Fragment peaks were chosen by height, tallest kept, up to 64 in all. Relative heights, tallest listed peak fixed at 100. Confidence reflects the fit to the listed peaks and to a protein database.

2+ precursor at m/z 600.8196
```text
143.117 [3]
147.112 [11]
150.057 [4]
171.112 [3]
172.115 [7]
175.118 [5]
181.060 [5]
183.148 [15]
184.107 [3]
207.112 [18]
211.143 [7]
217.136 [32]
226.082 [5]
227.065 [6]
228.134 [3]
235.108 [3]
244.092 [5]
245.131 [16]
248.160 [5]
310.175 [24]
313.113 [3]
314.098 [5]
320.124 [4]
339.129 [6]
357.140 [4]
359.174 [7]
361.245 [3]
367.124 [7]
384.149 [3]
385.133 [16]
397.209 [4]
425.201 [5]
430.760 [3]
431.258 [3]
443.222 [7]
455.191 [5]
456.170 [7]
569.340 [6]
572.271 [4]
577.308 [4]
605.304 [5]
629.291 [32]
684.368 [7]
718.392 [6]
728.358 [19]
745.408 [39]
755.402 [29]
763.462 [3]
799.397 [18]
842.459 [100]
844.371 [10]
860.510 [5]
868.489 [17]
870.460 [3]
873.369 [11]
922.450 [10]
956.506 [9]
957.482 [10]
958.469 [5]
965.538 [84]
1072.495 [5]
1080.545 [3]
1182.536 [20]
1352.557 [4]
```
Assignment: MLNPPAEVTTK
ID confidence: 99%
Alternatives: n/a
Monoisotopic mass: 1199.6220 Da; Share of listed intensity explained: 30%; Cleavages seen: 5 of 10; Protein: X-ray repair cross-complementing protein 5 (XRCC5, P13010); Stretches of unproven order: M1-L2, P5-T9
Annotated peaks: 147.112 y1, 217.136 a2, 245.131 b2, 248.160 y2, 359.174 b3, 397.209 internal-PAEV, 745.408 y7, 842.459 y8, 956.506 y9

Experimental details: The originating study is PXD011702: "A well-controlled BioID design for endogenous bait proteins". Derived from Homo sapiens. HCT116 cells, doxorubicin 1 µM and biotin 50 µM for 24 h, RIPA lysis, streptavidin bead enrichment of biotinylated proteins, on-bead trypsin digestion, label-free LC-MS/MS on Q Exactive (HCD). Enzyme used for proteolysis: trypsin. Measured on Q Exactive. Fragments with a clear isotope pattern were recalculated as singly charged ions.